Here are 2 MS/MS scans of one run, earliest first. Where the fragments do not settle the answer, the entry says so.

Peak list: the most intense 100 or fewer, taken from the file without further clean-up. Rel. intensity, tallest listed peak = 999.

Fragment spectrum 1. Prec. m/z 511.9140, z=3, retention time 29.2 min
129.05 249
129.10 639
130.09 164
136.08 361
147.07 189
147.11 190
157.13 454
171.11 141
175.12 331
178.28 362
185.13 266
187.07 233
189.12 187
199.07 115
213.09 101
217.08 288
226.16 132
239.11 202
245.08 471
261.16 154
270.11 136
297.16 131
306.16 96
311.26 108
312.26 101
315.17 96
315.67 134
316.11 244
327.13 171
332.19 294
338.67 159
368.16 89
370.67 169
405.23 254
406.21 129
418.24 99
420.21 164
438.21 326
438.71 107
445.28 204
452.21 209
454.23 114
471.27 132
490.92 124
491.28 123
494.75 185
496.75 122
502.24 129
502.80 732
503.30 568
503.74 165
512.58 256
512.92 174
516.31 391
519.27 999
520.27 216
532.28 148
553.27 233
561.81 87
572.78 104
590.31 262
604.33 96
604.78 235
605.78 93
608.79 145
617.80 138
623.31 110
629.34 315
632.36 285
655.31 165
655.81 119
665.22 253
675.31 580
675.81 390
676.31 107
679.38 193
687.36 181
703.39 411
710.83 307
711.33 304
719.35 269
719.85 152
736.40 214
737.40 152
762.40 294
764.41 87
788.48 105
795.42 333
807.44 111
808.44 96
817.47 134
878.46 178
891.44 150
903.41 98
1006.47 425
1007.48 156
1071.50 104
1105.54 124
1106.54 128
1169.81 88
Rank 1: not identified

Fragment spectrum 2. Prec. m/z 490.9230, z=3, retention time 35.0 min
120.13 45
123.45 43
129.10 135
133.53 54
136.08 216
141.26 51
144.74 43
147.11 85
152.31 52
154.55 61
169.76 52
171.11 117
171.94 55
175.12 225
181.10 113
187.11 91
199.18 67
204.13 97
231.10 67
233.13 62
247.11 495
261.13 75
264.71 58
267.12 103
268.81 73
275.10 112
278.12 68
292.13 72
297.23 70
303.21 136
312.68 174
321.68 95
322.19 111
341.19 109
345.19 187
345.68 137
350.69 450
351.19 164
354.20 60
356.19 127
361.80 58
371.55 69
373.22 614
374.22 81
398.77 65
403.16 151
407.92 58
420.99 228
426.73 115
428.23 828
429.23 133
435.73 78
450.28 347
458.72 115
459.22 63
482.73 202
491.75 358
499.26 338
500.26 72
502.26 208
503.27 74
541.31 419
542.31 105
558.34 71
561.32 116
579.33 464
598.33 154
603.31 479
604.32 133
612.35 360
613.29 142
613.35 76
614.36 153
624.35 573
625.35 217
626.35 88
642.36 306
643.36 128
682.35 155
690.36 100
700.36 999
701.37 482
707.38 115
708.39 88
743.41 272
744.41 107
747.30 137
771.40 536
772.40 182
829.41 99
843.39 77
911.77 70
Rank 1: VGEAQSKETLSGHK
Match probability: 0.85
Also possible: other (confidence 0.15)
Peaks accounted for: b7+ (700.36), y4+ (428.23), y6-H2O+ (624.35), y7+ (771.40), b7+ 13C (701.37), b7++ (350.69), y5+ (541.31), y6+ (642.36), y6-H2O+ 13C (625.35), y7+ 13C (772.40), y6-H2O++ (312.68), b7++ 13C (351.19), b7-H2O+ (682.35), a2+ (129.10), y4+ 13C (429.23), y6+ 13C (643.36), y3+ (341.19), y5+ 13C (542.31), b8+ (829.41), y6++ (321.68), y6-H2O+ 13C2 (626.35), y1+ (147.11)

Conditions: The biological material was derived from Homo sapiens. The sample: material: SDS-PAGE gel band of crosslinked product (~126 kDa); treatment: crosslinking with Rab5a(Q79L)-GTP carrying BrCO6K at position 84; crosslinking partner: VPS34 alone. Protease for the digest: trypsin. Spectra were acquired on Orbitrap Fusion Lumos.